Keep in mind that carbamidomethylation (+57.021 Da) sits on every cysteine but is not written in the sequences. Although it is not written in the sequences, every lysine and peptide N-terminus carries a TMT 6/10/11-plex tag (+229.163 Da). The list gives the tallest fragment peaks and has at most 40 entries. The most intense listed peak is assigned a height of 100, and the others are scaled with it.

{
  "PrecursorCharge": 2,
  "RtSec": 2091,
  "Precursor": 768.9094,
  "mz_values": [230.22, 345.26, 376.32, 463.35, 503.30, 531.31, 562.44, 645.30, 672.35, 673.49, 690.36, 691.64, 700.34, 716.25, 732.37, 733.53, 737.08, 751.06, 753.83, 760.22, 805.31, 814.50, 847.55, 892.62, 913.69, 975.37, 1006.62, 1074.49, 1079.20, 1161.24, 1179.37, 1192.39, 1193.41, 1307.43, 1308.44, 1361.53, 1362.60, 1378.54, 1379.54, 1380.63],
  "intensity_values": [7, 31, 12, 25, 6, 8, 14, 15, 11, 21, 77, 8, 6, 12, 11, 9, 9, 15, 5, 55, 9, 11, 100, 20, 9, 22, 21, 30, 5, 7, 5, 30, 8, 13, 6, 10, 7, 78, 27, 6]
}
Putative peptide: DWNSDQVSK
Conf.: almost certain, 99%
PTMs: only the fixed ones | Chemical formula: C61[13C]8H107N15[15N]2O22 | Mass error: +3.7 ppm | Matched intensity: 67% | Cleavages seen: 8 of 8 | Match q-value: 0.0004 | Neutral mass: 1535.804 Da
Ions assigned:
345.26 b1
376.32 y1
463.35 y2
503.30 a2
531.31 b2
562.44 y3
645.30 b3
672.35 y4-H2O
673.49 y4-NH3
690.36 y4
732.37 b4
760.22 p-H2O^2+
805.31 y5
847.55 b5
892.62 y6
975.37 b6
1006.62 y7
1074.49 b7
1192.39 y8
1193.41 y8 13C

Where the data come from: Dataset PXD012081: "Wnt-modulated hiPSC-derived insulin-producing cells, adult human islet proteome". The sample was sourced from Homo sapiens. Sample details: run type: fraction series; material: hiPSC-derived pancreatic endocrine cells and adult pancreatic islets (mixed in TMT pool); extract: basic pH reversed-phase peptide fraction. enzyme=trypsin. Fragmentation by CID; spectra measured on Orbitrap Fusion. Fragment m/z values are accurate only to about 0.5.